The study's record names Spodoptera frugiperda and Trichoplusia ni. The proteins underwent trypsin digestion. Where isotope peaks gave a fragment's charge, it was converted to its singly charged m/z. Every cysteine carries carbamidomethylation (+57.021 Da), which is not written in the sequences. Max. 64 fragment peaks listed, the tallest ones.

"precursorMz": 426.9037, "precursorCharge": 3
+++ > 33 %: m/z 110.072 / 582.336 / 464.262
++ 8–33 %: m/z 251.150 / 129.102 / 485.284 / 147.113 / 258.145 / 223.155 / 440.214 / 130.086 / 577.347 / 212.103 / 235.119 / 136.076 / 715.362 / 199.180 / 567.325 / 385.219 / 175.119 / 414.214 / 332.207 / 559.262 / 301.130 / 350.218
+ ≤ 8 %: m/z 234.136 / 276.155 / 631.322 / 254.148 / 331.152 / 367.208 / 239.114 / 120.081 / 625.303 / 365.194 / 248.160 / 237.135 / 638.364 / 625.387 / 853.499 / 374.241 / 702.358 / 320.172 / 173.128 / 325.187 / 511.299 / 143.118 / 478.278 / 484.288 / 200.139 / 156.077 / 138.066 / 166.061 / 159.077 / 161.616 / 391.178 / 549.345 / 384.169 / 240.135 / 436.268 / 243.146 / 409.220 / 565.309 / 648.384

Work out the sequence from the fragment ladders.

In neutral form, the 3+ precursor at m/z 426.9037 has a mass of 1277.689 Da.

y-ion series, C-terminus onward, starting at 19.018 (water plus a proton):
y1 147.113: +128.095 = K
y2 248.160: +101.047 = T
y3 385.219: +137.059 = H
y4 484.288: +99.069 = V
y5 631.322: +147.034 = M(+15.99)
y6 702.358: +71.036 = A
Gap from the last y ion to MH+: 576.34 = an unassigned stretch

For the b series, read from the N-terminus and start from a proton (1.007):
b2 251.150: +250.143 = perhaps H + L/I (order unknown)
b3 350.218: +99.068 = V
b4 464.262: +114.044 = N
b5 577.347: +113.085 = L/I
b6 648.384: +71.037 = A

The steps fix [gap 250.143]VNLAM[Oxidation]VHTK, where a mass stands for residues that they leave open. Read L as L or I.

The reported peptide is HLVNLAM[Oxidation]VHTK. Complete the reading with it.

Gap 250.143 -> HL (250.143)
Whole peptide: calculated 1277.691 Da, measured 1277.689.

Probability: 99%
Peaks accounted for: imm(H) at 110.072, y1-H2O+ at 129.102, y1-NH3+ at 130.086, y1+ at 147.113, a2+ at 223.155, y4-NH3++ at 234.136, VH internal at 237.135, HT internal at 239.114, y2+ at 248.160, b2+ at 251.150, b3-H2O+ at 332.207, b3+ at 350.218, y3-H2O+ at 367.208, M[Oxidation]VH internal at 384.169, y3+ at 385.219, a4+ at 436.268, b4+ at 464.262, y4+ at 484.288, y5-CH4SO+ at 567.325, b5+ at 577.347, y5+ at 631.322, y6-CH4SO+ at 638.364, b6+ at 648.384, y6+ at 702.358